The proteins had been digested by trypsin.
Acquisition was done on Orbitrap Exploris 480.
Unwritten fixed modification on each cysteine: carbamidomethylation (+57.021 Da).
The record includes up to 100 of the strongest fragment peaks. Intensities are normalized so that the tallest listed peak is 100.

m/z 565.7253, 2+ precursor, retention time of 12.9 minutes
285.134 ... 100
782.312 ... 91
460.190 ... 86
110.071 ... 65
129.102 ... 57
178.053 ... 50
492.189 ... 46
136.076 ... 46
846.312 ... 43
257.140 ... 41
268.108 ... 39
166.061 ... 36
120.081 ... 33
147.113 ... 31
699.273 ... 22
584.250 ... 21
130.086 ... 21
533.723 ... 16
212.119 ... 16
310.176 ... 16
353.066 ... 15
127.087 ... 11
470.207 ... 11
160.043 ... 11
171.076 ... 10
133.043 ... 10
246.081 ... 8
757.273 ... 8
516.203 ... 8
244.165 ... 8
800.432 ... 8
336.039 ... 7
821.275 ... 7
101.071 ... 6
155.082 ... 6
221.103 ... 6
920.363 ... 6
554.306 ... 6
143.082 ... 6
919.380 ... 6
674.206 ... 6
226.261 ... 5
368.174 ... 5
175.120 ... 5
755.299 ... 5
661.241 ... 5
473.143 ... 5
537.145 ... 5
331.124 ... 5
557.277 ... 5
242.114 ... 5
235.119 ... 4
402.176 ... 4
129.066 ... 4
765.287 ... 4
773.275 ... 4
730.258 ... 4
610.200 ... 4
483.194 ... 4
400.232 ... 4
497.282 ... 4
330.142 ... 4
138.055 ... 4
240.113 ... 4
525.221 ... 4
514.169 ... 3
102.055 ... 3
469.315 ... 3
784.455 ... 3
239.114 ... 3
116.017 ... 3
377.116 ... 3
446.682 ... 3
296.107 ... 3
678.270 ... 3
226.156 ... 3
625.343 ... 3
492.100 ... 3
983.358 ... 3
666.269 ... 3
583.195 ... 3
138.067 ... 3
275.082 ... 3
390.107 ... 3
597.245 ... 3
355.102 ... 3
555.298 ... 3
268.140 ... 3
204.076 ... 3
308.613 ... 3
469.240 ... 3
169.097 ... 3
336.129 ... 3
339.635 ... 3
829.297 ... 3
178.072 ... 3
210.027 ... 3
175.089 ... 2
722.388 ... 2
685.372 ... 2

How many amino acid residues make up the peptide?
The peptide has 8 residues.

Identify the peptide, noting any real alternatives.
* FHM[Oxidation]DNCYK | 99%

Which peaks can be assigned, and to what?
285.134 [b2] | 782.312 [y6-CH4SO] | 460.190 [y7-CH4SO++] | 110.071 [imm. H] | 129.102 [y1-H2O] | 492.189 [y7++] | 136.076 [imm. Y] | 846.312 [y6] | 257.140 [a2] | 120.081 [imm. F] | 147.113 [y1] | 699.273 [y5] | 584.250 [y4] | 130.086 [y1-NH3] | 533.723 [p-CH4SO++] | 310.176 [y2] | 470.207 [y3] | 133.043 [imm. C(cam)] | 757.273 [b6-CH4SO] | 821.275 [b6] | 368.174 [b3-CH4SO] | 661.241 [b5] | 537.145 [int M[Oxidation]DNC] | 331.124 [b5++] | 514.169 [int HM[Oxidation]DN] | 275.082 [int NC] | 390.107 [int DNC] | 597.245 [b5-CH4SO]

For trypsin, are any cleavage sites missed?
Zero missed sites.

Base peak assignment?
Peak m/z 285.134 -> b2: the first 2 residues (FH), charge 1+.

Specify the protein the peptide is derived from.
Xanthine dehydrogenase/oxidase (XDH, P47989), residues 884 to 891.